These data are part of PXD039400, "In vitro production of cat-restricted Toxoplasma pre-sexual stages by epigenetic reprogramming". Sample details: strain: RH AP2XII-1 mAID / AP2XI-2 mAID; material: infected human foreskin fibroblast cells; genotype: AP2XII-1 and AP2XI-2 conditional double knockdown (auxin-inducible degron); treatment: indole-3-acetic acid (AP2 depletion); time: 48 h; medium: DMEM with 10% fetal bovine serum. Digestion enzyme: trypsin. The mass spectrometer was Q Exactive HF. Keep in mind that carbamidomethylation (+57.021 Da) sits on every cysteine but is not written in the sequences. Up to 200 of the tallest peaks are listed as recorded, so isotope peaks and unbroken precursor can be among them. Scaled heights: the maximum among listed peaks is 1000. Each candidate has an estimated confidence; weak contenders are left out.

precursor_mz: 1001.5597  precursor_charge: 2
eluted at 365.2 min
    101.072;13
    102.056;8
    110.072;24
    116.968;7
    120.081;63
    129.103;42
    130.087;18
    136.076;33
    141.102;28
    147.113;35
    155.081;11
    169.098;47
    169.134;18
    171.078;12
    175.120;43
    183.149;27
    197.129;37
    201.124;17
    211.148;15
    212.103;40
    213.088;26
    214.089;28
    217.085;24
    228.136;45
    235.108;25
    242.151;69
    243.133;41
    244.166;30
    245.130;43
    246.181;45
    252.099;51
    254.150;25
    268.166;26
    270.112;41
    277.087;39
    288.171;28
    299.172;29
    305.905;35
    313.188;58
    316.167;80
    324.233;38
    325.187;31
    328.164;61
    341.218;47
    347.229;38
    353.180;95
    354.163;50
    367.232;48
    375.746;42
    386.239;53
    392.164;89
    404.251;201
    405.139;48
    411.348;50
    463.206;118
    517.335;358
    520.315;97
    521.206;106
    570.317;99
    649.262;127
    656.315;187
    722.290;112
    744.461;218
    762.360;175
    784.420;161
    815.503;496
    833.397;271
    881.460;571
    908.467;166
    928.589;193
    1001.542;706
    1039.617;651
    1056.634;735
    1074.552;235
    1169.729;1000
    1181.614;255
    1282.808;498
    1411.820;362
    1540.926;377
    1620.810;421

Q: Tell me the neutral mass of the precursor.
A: 2001.105 Da, obtained as 2 × (m/z − 1.00728).

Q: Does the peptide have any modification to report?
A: Affirmative: oxidation on M4.

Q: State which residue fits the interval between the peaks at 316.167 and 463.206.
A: Observed difference: 147.039. Matching residue: methionine (M) with oxidation. Residue mass: 147.035.

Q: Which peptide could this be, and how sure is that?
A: APFM[Oxidation]EQLLQLAQVLGTVK - 99%

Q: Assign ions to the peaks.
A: imm(Q) (101.072); imm(E) (102.056); imm(F) (120.081); y1-H2O (129.103); y1-NH3 (130.087); a2 (141.102); y1 (147.113); b2 (169.098); int(TV) (201.124); int(QV) (228.136); int(QL) (242.151); int(PF) (245.130); y2 (246.181); int(M[Oxidation]E) (277.087); a3 (288.171); int(AQV) (299.172); int(QLA) (313.188); b3 (316.167); int(QVL) (341.218); y3 (347.229); y4-H2O (386.239); int(PFM[Oxidation]) (392.164); y4 (404.251); b4 (463.206); y5 (517.335); y10-NH3++ (520.315); int(PFM[Oxidation]E) (521.206); int(PFM[Oxidation]EQ) (649.262); y7 (744.461); y8 (815.503); b7 (833.397); y9 (928.589); y10-NH3 (1039.617); y10 (1056.634); b9 (1074.552); y11 (1169.729); y12 (1282.808)

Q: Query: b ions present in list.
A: b2, b3, b4, b7 and b9.

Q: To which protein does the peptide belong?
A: HEAT repeat-containing protein (BN1205_012790, B9PYG8, Toxoplasma gondii), residues 932 to 949.

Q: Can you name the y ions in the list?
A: y1, y2, y3, y4, y5, y7, y8, y9, y10, y11 and y12.

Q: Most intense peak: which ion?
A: It is y11 at m/z 1169.729: the last 11 residues (LQLAQVLGTVK), charge 1+.